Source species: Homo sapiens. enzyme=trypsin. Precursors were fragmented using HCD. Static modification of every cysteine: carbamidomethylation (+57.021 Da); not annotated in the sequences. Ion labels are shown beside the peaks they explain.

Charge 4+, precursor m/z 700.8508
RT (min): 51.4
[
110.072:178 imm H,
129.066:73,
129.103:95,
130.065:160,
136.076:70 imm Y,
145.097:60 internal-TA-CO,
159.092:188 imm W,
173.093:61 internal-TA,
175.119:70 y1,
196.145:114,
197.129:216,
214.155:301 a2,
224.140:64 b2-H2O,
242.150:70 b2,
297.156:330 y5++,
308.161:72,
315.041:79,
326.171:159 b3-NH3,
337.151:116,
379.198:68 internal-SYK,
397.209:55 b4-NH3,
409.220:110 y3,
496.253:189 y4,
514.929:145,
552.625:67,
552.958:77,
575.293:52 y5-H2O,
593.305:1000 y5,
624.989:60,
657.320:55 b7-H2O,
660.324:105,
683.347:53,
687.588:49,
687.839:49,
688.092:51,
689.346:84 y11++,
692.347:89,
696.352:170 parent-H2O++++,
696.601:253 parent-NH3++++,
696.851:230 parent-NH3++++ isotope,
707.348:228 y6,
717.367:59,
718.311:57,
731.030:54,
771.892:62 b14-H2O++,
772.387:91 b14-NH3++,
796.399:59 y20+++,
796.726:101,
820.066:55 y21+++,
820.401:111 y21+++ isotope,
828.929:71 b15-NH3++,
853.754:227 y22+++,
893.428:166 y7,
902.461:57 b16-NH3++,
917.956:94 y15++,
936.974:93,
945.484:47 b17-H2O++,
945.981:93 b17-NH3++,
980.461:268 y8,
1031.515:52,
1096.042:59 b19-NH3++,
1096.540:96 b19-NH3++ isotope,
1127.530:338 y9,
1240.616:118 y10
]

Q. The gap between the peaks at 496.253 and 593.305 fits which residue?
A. Delta = 97.052; match: proline (P) (residue mass 97.053).

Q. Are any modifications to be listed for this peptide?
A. Modifications to report: none.

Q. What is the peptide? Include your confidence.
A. QITASSSYKTWGLHLFSWNPSYAR
Reliability: 99%
Competing matches: none